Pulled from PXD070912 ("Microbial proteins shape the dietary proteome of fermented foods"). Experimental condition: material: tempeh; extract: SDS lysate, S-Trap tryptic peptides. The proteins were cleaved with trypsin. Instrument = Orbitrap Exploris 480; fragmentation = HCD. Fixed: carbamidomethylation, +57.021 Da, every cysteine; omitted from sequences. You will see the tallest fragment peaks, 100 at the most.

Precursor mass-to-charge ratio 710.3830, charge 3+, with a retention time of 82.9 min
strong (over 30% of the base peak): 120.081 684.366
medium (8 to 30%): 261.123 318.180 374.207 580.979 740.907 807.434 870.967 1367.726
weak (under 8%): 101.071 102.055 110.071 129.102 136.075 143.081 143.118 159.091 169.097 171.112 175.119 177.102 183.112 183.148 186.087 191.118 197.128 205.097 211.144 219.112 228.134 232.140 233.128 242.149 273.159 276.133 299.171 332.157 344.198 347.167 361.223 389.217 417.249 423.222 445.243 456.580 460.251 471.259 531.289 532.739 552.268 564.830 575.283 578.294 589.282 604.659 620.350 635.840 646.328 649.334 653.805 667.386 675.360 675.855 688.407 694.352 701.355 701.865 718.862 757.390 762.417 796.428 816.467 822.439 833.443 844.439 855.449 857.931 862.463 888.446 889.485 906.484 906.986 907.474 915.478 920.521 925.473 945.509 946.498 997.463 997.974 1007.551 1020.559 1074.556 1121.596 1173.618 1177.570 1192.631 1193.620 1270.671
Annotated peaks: y(13)^2+ 684.366 | immonium F 120.081 | y(16)^2+ 870.967 | y(13) 1367.726 | b(3) 318.180 | int. PY 261.123 | y(14)^2+ 740.907 | int. PYL 374.207 | y(12) 1270.671 | a(4) 361.223 | int. PY-28 233.128 | b(4) 389.217 | y(12)^2+ 635.840 | int. GFA 276.133 | y(8) 816.467 | y(1) 175.119 | y(10) 1074.556 | y(9) 945.509 | y(13)-17^2+ 675.855 | b(2) 171.112 | immonium Y 136.075 | y(15)^2+ 822.439 | y(17)^2+ isotope 906.986 | int. APY 332.157 | immonium E 102.055 | b(7) 762.417 | int. PV 197.128 | y(17)^2+ 906.484 | b(6) 649.334 | int. PYLP 471.259 | int. FA-28 191.118 | int. APYL 445.243 | int. GF 205.097 | int. LP-28 183.148 | y(6) 688.407 | y(13)-18^2+ 675.360 | int. FA 219.112 | int. GF-28 177.102 | int. PPVE 423.222 | int. AP 169.097 | y(17)^3+ 604.659 | int. AN 186.087 | int. LP 211.144 | int. PPVEE 552.268 | y(11) 1173.618 | a(2) 143.118
Peptide call: LGFAPYLPPVEEGANSALKR
Est. probability: 99%
Modifications: none; Chemical formula: C98H153N25O28; Mass error: -2.1 ppm; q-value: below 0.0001